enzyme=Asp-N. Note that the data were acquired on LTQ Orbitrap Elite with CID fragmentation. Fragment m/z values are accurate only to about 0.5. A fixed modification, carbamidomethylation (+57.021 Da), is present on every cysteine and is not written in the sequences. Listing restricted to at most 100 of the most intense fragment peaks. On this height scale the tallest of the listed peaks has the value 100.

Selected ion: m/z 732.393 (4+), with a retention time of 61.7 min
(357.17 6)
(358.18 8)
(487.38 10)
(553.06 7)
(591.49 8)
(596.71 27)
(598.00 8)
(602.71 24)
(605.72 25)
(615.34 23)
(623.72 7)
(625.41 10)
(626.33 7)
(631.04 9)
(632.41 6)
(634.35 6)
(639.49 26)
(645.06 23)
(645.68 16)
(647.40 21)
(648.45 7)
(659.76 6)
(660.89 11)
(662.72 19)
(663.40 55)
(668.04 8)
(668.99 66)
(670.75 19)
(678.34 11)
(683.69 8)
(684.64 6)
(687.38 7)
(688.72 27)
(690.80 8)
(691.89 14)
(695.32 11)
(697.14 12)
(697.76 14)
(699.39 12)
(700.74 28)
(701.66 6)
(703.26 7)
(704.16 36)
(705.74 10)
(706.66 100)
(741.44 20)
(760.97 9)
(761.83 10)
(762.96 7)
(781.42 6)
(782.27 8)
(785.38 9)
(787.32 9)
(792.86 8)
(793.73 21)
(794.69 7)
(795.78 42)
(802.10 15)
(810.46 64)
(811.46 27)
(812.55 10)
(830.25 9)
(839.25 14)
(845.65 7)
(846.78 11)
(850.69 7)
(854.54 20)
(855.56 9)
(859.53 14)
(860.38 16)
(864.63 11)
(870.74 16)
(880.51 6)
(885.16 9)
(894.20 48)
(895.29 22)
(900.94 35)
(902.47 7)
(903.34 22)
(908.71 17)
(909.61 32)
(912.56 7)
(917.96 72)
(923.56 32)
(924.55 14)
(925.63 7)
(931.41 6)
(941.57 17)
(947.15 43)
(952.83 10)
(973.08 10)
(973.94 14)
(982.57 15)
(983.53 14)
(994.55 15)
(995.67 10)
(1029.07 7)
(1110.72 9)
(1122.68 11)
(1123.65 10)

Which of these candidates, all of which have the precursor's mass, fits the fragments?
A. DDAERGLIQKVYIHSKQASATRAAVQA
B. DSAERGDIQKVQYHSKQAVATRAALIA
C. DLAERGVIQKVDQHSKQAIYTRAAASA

(C)

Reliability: 0.99
Peak assignments: y7 = 647.40, y7 iso1 = 648.45, b18^3+ = 668.99, b19^3+ = 706.66, b7 = 741.44, b14^2+ = 795.78, y15^2+ = 802.10, y8 = 810.46, y8 iso1 = 811.46, b15^2+ = 839.25, b8 = 854.54, b8 iso1 = 855.56, y16^2+ = 859.53, b24^3+ or b16-18^2+ = 894.20, b16^2+ = 903.34, b25^3+ = 917.96, y9 = 923.56, y9 iso1 = 924.55, y18^2+ = 973.08, b9 = 982.57, y10 = 994.55, y10 iso1 = 995.67, b10 = 1110.72, y11 = 1122.68, y11 iso1 = 1123.65